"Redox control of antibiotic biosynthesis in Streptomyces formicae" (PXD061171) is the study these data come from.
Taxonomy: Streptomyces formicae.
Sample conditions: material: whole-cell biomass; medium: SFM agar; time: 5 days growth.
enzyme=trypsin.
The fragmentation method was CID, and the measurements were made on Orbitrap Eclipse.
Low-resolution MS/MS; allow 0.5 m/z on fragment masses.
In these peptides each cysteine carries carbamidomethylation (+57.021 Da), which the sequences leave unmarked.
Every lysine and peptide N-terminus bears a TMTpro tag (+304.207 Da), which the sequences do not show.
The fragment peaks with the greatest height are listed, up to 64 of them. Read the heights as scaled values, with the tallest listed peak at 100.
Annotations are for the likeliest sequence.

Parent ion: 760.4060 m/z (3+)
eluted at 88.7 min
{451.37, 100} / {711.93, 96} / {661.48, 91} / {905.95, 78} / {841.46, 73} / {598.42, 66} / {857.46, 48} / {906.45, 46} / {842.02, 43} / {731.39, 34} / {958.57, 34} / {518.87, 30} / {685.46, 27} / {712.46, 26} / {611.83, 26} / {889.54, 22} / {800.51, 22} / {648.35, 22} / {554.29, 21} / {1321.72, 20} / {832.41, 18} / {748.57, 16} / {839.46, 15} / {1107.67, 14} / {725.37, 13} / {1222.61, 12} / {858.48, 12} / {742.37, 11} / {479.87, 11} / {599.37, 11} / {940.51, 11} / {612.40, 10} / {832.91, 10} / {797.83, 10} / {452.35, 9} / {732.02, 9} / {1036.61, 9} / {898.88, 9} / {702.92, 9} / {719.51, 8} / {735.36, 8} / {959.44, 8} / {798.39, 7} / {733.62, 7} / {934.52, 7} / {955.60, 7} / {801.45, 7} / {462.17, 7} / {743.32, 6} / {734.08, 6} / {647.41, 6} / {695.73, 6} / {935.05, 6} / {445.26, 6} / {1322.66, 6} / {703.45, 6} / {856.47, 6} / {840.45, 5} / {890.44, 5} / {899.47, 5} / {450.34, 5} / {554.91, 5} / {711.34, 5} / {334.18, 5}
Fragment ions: 451.37 y1+ +K; 598.42 y2+ +F; 685.46 y3+ +S; 800.51 y4+ +D; 857.46 y5+ +G; 958.57 y6+ +T; 479.87 y6++; 648.35 b3+ +DEV; 889.54 b5+ +IQ; 445.26 b5++; 1036.61 b6+ +F; 518.87 b6++; 1107.67 b7+ +A; 554.29 b7++; 1222.61 b8+ +D; 611.83 b8++; 1321.72 b9+ +V; 661.48 b9++; 711.93 b10++ +T; 797.83 b12++ +GD; 841.46 b13++ +S; 839.46 y5-H2O+; 940.51 y6-H2O+; 702.92 b10-H2O++; 731.39 b11-H2O++; 832.41 b13-H2O++; 905.95 b14-H2O++; 452.35 y1+ iso1; 599.37 y2+ iso1; 801.45 y4+ iso1; 858.48 y5+ iso1; 890.44 b5+ iso1; 959.44 y6+ iso1; 1322.66 b9+ iso1
Proposed sequence: DEVIQFADVTGDSFK (very high)
Calculated monoisotopic mass: 2278.1978 Da; Precursor mass error: -0.7 ppm; Cleavages seen: 11 of 14; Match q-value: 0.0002; Taxon: Streptomyces formicae